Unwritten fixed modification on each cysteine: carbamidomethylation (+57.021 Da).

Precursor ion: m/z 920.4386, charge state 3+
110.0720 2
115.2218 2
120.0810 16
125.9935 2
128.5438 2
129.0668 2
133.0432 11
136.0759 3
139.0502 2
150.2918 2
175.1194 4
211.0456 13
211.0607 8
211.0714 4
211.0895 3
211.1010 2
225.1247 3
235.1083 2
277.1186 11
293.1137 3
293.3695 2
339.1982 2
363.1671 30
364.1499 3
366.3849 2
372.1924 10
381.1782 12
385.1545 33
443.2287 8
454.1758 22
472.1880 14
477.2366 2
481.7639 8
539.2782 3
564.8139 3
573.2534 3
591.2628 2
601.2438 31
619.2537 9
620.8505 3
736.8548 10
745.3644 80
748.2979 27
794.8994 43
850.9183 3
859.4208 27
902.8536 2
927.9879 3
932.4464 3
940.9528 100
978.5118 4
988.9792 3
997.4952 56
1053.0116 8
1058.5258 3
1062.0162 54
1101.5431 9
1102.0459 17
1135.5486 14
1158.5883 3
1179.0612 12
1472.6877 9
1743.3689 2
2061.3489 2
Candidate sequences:
1) QLCSFEIYEVPWEDRMSLVNSR picked at isotope +1 (0.60)
2) Q[Deamidated]LCSFEIYEVPWEDRMSLVNSR (0.30)
Protein match: Cystatin-S (CST4, P01036) | Position in protein: 116-137 | Organism: Homo sapiens
Annotation, taking the likeliest candidate: 175.12 (y1); 481.76 (y8++); 539.28 (y9++); 745.36 (y12++); 794.90 (y13++); 859.42 (y14++); 940.95 (y15++); 997.50 (y16++); 1062.02 (y17++); 1135.55 (y18++); 1179.06 (y19++); 1472.69 (y12-NH3); 736.85 (y12-NH3++); 932.45 (y15-NH3++); 988.98 (y16-NH3++); 1053.01 (y17-H2O++); 225.12 (b2-NH3); 385.15 (b3-NH3); 472.19 (b4-NH3); 619.25 (b5-NH3); 748.30 (b6-NH3); 235.11 (int SF); 277.12 (int FE); 293.11 (int YE); 364.15 (int SFE); 477.24 (int SFEI); 120.08 (immonium F); 133.04 (immonium C(cam)); 136.08 (immonium Y)

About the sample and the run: This one is from Homo sapiens. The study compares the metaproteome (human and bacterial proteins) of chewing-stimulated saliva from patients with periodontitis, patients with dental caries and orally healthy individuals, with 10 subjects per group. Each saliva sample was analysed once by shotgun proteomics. Sample conditions: material: stimulated saliva; extract: LysC and trypsin digest; method: nano-LC C18 reversed phase, Q Exactive HF, top12 DDA HCD. Peptides were produced with trypsin as the protease. Fragmentation by HCD.